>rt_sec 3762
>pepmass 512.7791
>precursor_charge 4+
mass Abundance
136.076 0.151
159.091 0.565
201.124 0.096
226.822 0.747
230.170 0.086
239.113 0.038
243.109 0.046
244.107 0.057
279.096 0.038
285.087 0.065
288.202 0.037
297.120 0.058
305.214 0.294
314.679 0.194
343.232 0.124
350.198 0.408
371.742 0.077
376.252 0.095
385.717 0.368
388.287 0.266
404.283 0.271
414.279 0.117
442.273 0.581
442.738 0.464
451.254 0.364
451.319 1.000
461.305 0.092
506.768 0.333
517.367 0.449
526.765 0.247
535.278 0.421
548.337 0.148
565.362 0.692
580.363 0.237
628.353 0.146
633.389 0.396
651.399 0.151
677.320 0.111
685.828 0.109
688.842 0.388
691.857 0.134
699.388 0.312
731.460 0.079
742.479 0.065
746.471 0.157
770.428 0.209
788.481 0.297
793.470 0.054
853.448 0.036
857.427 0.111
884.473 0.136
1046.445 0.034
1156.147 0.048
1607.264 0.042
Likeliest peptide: [+304.2071]-HWAANQGWDLNK[+304.2071]
Chance of being right: 99%
PTMs: a TMTpro tag on the N-terminus and a TMTpro tag on K12
Chemical formula: C81[13C]14H140N22[15N]4O24
Monoisotopic mass: 2047.0885 Da
Explained intensity: 57%
Bond coverage: 11 of 11
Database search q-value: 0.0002
Measured neutral mass: 2047.087 Da
Peak assignments:
y_1 451.32
y_2 565.36
y_4 793.47
b_1 442.27
b_2 628.35
b_2^2 314.68
b_3 699.39
b_3^2 350.20
b_4 770.43
b_4^2 385.72
b_5 884.47
b_5^2 442.74
b_6^2 506.77
b_7^2 535.28
b_9^2 685.83
y_2-17 548.34
b_7-17^2 526.77
b_9-17^2 677.32
a_1 414.28
int NQ 243.11
int GW 244.11
immonium W 159.09
cleaved tag 305.21

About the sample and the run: Proteins were proteolysed with trypsin. MS instrument: Orbitrap Fusion Lumos.